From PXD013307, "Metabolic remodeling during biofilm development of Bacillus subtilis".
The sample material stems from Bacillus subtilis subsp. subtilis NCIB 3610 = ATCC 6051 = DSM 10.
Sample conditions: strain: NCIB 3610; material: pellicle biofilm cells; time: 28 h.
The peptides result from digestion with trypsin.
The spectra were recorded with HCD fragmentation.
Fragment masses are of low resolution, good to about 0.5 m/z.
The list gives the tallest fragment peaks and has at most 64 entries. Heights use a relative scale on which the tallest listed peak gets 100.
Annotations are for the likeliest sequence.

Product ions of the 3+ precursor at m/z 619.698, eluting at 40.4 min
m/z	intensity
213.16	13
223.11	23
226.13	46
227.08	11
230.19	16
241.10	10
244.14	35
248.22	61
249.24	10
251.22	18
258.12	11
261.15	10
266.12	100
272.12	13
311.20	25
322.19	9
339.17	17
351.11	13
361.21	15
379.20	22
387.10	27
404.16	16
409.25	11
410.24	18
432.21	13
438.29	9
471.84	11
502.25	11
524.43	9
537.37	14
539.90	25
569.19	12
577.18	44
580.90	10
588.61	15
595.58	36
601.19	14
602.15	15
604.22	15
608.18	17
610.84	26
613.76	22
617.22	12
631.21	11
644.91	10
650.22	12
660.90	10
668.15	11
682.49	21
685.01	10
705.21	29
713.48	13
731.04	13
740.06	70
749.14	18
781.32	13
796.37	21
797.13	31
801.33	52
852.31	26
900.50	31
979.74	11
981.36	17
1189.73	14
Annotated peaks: y2 248.22, y3 361.21, y4 432.21, y5 569.19, y6 682.49, y7 781.32, y8 979.74, y10 1189.73, y10 2+ 595.58, y11 2+ 660.90, y13 2+ 740.06, y15 3+ 577.18, y16 2+ 900.50, b3 266.12, b4 379.20, b6 537.37, b7 668.15, b11 2+ 588.61, b12 2+ 644.91, b13 2+ 713.48, b14 2+ 749.14, y2-H2O 230.19, y14 2+ or b15-H2O 2+ 796.37, prec-H2O 3+ 613.76
Ranking: {"GAHIGTMPLK(but)VIHALTK": "90%"}
PTMs: butyrylation on K10
Bond coverage: 13 of 16
Protein: Transaldolase (tal, P19669)
Residues: 179-195
Order taken from the database: G5-T6, P8-L9, T16-K17